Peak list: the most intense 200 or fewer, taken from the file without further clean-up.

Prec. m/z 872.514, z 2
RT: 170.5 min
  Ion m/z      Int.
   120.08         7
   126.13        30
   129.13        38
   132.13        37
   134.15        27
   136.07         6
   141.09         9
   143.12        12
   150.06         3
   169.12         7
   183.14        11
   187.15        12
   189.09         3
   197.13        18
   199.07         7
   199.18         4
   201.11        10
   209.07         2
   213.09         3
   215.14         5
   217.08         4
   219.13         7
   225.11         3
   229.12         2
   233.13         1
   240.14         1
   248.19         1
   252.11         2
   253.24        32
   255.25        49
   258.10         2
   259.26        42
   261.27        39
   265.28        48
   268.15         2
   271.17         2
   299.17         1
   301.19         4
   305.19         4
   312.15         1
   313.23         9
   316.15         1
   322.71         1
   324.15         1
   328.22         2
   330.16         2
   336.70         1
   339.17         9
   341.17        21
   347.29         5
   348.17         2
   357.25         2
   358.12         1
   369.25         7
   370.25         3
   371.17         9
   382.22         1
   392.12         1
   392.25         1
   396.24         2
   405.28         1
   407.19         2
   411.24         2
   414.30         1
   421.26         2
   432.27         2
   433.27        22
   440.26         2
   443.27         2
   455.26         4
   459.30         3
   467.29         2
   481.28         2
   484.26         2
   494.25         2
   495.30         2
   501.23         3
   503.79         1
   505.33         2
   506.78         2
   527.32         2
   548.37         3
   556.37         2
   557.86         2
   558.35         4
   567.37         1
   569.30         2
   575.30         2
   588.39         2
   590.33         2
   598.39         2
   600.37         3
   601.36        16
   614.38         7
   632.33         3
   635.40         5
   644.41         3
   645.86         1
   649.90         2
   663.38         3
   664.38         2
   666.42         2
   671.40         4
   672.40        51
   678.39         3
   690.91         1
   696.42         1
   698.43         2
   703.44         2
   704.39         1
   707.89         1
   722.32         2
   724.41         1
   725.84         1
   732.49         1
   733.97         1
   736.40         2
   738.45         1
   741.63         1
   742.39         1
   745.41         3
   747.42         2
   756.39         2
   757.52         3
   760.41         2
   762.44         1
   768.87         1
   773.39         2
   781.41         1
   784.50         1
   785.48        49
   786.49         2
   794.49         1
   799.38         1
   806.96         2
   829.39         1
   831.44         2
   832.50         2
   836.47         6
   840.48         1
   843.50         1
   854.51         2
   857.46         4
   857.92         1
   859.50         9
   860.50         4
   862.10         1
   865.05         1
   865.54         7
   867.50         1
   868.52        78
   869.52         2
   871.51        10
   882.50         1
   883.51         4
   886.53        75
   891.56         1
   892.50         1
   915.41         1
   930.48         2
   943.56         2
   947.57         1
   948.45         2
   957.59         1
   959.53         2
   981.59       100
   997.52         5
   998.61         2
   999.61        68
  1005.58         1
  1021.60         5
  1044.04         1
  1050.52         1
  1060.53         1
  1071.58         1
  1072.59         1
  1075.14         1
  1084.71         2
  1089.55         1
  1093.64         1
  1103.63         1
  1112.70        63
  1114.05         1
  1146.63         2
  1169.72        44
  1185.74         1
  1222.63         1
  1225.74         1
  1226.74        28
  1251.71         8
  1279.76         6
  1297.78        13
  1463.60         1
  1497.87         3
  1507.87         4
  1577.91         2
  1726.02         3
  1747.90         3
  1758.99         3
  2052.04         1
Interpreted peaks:
ion	m/z
y2	219.13
y3	348.17
y6	575.30
y7	632.33
y8	745.41
y10	959.53
b1	433.27
b3	601.36
b4	672.40
b5	785.48
b6	886.53
b7	999.61
b8	1112.70
b9	1169.72
b10	1226.74
b11	1297.78
y3-H2O	330.16
y9-H2O	840.48
b6-H2O	868.52
b11-H2O	1279.76
b13-H2O	1507.87
a1	405.28
a4	644.41
int IT-CO	187.15
int ES-CO	189.09
int IT-H2O	197.13
int ES-H2O	199.07
int IT	215.14
int ES	217.08
int LGGA	299.17
int ITL	328.22
tag reporter	126.13
tag reporter	129.13
tag reporter	132.13
tag reporter	134.15
b5 M+1	786.49
b6-H2O M+1	869.52
Best candidate: (+304.21)-QPAAITLLGGAVESL
P(correct): 99%
Chemical formula: C72[13C]7H135N17[15N]2O24 | Theoretical neutral mass: 1743.0103 Da | Explained intensity: 50% | Bond coverage: 12 of 14 | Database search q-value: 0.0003 | Cleavage: one end was not made by the enzyme

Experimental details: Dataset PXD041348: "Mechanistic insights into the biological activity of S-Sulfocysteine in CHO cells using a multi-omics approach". Species sampled: Cricetulus griseus. Experimental condition: run type: fraction series; strain: CHO-K1 GS; material: cells; extract: tryptic peptides, high pH reversed-phase fraction; fraction: fraction 3. Digestion protease: trypsin. The peptides were measured on timsTOF Pro.